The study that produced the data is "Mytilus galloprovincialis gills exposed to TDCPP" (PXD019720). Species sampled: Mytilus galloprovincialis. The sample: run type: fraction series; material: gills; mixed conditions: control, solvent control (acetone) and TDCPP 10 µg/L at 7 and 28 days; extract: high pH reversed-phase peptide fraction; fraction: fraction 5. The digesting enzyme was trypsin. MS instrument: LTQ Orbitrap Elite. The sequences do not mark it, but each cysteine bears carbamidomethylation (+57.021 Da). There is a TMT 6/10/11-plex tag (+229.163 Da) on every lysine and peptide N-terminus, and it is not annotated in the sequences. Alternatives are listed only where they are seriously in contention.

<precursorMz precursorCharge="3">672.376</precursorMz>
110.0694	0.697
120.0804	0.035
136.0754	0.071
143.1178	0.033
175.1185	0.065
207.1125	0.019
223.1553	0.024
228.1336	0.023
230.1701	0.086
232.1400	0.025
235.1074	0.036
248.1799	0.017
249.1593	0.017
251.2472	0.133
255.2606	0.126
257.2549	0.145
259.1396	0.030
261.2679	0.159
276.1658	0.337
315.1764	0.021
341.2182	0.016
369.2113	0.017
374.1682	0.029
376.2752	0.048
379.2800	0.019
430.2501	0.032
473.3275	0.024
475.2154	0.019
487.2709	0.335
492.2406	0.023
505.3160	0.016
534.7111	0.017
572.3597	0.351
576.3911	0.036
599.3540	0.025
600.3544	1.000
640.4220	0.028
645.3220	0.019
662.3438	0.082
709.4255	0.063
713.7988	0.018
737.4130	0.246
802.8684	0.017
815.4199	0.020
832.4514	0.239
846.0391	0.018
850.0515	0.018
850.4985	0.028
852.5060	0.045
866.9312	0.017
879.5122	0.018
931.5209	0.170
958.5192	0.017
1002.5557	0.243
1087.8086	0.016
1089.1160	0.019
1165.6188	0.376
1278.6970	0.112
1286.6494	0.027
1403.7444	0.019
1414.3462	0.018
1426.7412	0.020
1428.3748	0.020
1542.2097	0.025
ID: AEGIHIYAVGIGLTDTR
Chance of being right: 99%
Mods: only the fixed ones | Calculated monoisotopic mass: 2014.1050 Da | Bonds covered: 12 of 16 | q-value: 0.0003 | From protein: Collagen, type VI, alpha (MGAL_10B022863, A0A8B6H779) | Protein positions: 3931-3947 | Observed mass: 2014.106 Da
Fragment assignments: 175.1185 y1 | 276.1658 y2 | 492.2406 y4 | 662.3438 y6 | 832.4514 y8 | 931.5209 y9 | 1002.5557 y10 | 1165.6188 y11 | 1278.6970 y12 | 430.2501 b2 | 487.2709 b3 | 600.3544 b4 | 737.4130 b5 | 369.2113 b5^2+ | 850.4985 b6 | 259.1396 y2-NH3 | 374.1682 y3-NH3 | 475.2154 y4-NH3 | 645.3220 y6-NH3 | 815.4199 y8-NH3 | 572.3597 a4 | 207.1125 internal-YA-CO | 228.1336 internal-AVG | 235.1074 internal-YA | 341.2182 internal-AVGI | 110.0694 imm. H | 136.0754 imm. Y | 230.1701 whole tag